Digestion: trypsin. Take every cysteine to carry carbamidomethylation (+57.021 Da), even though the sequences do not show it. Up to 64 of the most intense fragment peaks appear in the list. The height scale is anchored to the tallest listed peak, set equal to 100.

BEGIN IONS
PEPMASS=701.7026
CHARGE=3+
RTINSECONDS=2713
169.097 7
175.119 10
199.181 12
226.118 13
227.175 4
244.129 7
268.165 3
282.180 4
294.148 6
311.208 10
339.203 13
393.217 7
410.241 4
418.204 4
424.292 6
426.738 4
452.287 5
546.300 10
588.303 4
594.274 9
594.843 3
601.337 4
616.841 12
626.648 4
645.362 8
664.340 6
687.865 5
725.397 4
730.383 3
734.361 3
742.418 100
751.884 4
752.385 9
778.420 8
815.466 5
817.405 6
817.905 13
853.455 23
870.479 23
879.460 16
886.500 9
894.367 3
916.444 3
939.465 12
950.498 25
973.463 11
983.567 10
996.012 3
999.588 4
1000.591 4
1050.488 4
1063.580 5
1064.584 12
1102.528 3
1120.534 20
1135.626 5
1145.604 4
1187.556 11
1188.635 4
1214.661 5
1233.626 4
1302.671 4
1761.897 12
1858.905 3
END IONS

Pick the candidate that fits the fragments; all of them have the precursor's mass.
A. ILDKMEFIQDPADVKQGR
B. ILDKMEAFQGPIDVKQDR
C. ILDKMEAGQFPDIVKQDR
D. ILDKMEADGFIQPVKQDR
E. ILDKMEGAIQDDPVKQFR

Option D. How many b and y ions match? 9 for A, 11 for B, 11 for C, 18 for D and 8 for E.

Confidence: 0.99
Identified fragments: 175.12 y1, 199.18 a2, 226.12 internal QP, 227.18 b2, 244.13 internal DK, 418.20 y3, 426.74 y7-H2O²⁺, 452.29 b4-H2O, 546.30 y4, 601.34 b5, 645.36 y5, 725.40 y6-NH3, 730.38 b6, 742.42 y6, 751.88 y13²⁺, 817.41 y14²⁺, 853.46 y7-NH3, 870.48 y7, 916.44 b8, 973.46 b9, 983.57 y8, 1102.53 b10-H2O, 1120.53 b10, 1233.63 b11, 1302.67 y11, 1761.90 y15, 1858.91 y16-H2O
Further peaks fit a co-eluting peptide: IGPALATGNTIVM[Oxidation]K, charge 2, m/z 701.39; its peaks: 268.17 b3, 294.15 y2, 339.20 b4, 393.22 y3, 879.46 y8, 950.50 y9, 1063.58 y10